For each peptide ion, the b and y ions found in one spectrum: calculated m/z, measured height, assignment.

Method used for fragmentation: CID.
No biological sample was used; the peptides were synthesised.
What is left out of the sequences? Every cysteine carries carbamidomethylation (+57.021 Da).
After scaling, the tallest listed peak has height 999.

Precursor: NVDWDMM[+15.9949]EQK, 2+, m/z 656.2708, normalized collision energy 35
214.119 ... 120 (b2)
275.171 ... 10 (y2)
329.146 ... 90 (b3)
404.214 ... 30 (y3)
492.202 ... 20 (y7++)
515.225 ... 90 (b4)
549.715 ... 60 (y8++)
551.249 ... 70 (y4)
599.249 ... 90 (y9++)
630.252 ... 90 (b5)
682.290 ... 100 (y5)
761.292 ... 30 (b6)
797.317 ... 300 (y6)
908.328 ... 40 (b7)
983.396 ... 280 (y7)
1037.370 ... 30 (b8)
1098.423 ... 999 (y8)
1165.429 ... 70 (b9)

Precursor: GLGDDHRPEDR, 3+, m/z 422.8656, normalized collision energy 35
171.113 ... 40 (b2)
175.119 ... 20 (y1)
290.146 ... 20 (y2)
336.675 ... 10 (y5++)
376.178 ... 20 (b7++)
405.204 ... 220 (y6++)
458.188 ... 10 (b5)
462.718 ... 40 (y7++)
516.241 ... 20 (y4)
520.231 ... 40 (y8++)
546.739 ... 10 (b10++)
548.742 ... 999 (y9++)

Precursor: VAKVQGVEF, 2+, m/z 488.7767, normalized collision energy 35
166.086 ... 330 (y1)
171.113 ... 160 (b2)
199.642 ... 20 (b4++)
295.129 ... 380 (y2)
299.208 ... 70 (b3)
341.716 ... 30 (b7++)
394.197 ... 30 (y3)
398.276 ... 230 (b4)
403.724 ... 20 (y7++)
406.237 ... 519 (b8++)
439.243 ... 200 (y8++)
451.219 ... 420 (y4)
526.335 ... 669 (b5)
579.277 ... 160 (y5)
583.356 ... 50 (b6)
678.346 ... 160 (y6)
682.425 ... 999 (b7)
806.441 ... 539 (y7)
811.467 ... 739 (b8)
877.478 ... 110 (y8)

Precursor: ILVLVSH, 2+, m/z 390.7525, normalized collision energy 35
156.077 ... 70 (y1)
227.175 ... 509 (b2)
228.134 ... 40 (y4++)
243.109 ... 30 (y2)
277.668 ... 50 (y5++)
326.244 ... 150 (b3)
334.211 ... 20 (y6++)
342.177 ... 110 (y3)
439.328 ... 90 (b4)
455.261 ... 220 (y4)
538.396 ... 70 (b5)
554.330 ... 999 (y5)
625.428 ... 20 (b6)
667.414 ... 50 (y6)

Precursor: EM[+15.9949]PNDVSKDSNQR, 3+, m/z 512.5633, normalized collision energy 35
277.085 ... 20 (b2)
374.138 ... 10 (b3)
417.220 ... 90 (y3)
467.241 ... 50 (y8++)
504.252 ... 10 (y4)
524.755 ... 50 (y9++)
581.776 ... 10 (y10++)
619.279 ... 10 (y5)
630.302 ... 999 (y11++)

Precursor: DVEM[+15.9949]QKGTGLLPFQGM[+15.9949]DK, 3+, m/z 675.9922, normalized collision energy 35
419.692 ... 380 (y7++)
466.197 ... 40 (y4)
476.234 ... 90 (y8++)
481.716 ... 10 (b9++)
491.181 ... 20 (b4)
532.776 ... 20 (y9++)
538.258 ... 240 (b10++)
561.287 ... 20 (y10++)
594.255 ... 40 (y5)
594.800 ... 569 (b11++)
619.239 ... 20 (b5)
640.321 ... 20 (y12++)
643.326 ... 30 (b12++)
741.324 ... 30 (y6)
768.398 ... 20 (y14++)
780.890 ... 40 (b14++)
838.376 ... 999 (y7)
841.916 ... 10 (y15++)
882.918 ... 10 (b16++)
905.403 ... 20 (b8)
906.437 ... 40 (y16++)
951.460 ... 50 (y8)
962.425 ... 10 (b9)
1075.509 ... 100 (b10)
1188.593 ... 130 (b11)

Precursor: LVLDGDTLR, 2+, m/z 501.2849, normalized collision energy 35
175.119 ... 32 (y1)
213.160 ... 311 (b2)
281.153 ... 21 (y5++)
288.203 ... 11 (y2)
326.244 ... 54 (b3)
389.251 ... 32 (y3)
395.209 ... 107 (y7++)
441.271 ... 75 (b4)
444.743 ... 75 (y8++)
561.299 ... 140 (y5)
613.319 ... 32 (b6)
676.326 ... 269 (y6)
714.367 ... 11 (b7)
789.410 ... 999 (y7)
888.479 ... 21 (y8)

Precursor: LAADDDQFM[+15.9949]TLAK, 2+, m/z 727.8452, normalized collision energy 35
218.150 ... 20 (y2)
256.166 ... 30 (b3)
331.234 ... 40 (y3)
371.193 ... 40 (b4)
432.282 ... 120 (y4)
485.239 ... 20 (y8++)
486.219 ... 50 (b5)
542.753 ... 30 (y9++)
579.317 ... 140 (y5)
600.266 ... 110 (y10++)
601.246 ... 50 (b6)
635.785 ... 999 (y11++)
671.303 ... 160 (y12++)
854.444 ... 120 (y7)
876.373 ... 40 (b8)
969.471 ... 200 (y8)
1023.409 ... 30 (b9)
1084.498 ... 150 (y9)
1124.456 ... 40 (b10)
1199.525 ... 210 (y10)
1237.541 ... 40 (b11)
1270.562 ... 130 (y11)
1308.578 ... 50 (b12)
1341.599 ... 10 (y12)

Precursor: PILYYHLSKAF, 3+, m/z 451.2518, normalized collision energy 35
166.086 ... 64 (y1)
183.113 ... 276 (y3++)
211.144 ... 149 (b2)
237.123 ... 53 (y2)
283.171 ... 11 (y5++)
324.228 ... 32 (b3)
351.700 ... 96 (y6++)
365.218 ... 21 (y3)
394.211 ... 255 (b6++)
433.232 ... 138 (y7++)
487.292 ... 32 (b4)
514.764 ... 128 (y8++)
558.316 ... 42 (b9++)
565.334 ... 181 (y5)
571.306 ... 999 (y9++)
593.835 ... 32 (b10++)
627.848 ... 202 (y10++)
650.355 ... 64 (b5)
702.393 ... 64 (y6)
787.414 ... 21 (b6)
865.457 ... 42 (y7)
1028.520 ... 11 (y8)

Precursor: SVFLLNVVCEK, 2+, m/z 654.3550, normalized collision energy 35
187.108 ... 10 (b2)
276.155 ... 50 (y2)
334.176 ... 200 (b3)
431.229 ... 10 (y7++)
436.186 ... 989 (y3)
447.260 ... 200 (b4)
487.771 ... 20 (y8++)
535.254 ... 579 (y4)
560.344 ... 280 (b5)
561.305 ... 999 (y9++)
610.839 ... 20 (y10++)
634.323 ... 200 (y5)
674.387 ... 60 (b6)
748.366 ... 749 (y6)
773.456 ... 300 (b7)
861.450 ... 470 (y7)
872.524 ... 400 (b8)
974.534 ... 210 (y8)
1032.555 ... 70 (b9)
1121.602 ... 270 (y9)
1161.597 ... 60 (b10)

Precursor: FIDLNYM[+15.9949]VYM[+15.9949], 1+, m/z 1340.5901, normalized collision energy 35
428.185 ... 31 (y3)
489.271 ... 21 (b4)
575.220 ... 309 (y4)
603.314 ... 41 (b5)
738.284 ... 381 (y5)
766.377 ... 227 (b6)
852.327 ... 237 (y6)
913.412 ... 412 (b7)
965.411 ... 144 (y7)
1012.481 ... 937 (b8)
1080.438 ... 196 (y8)
1175.544 ... 999 (b9)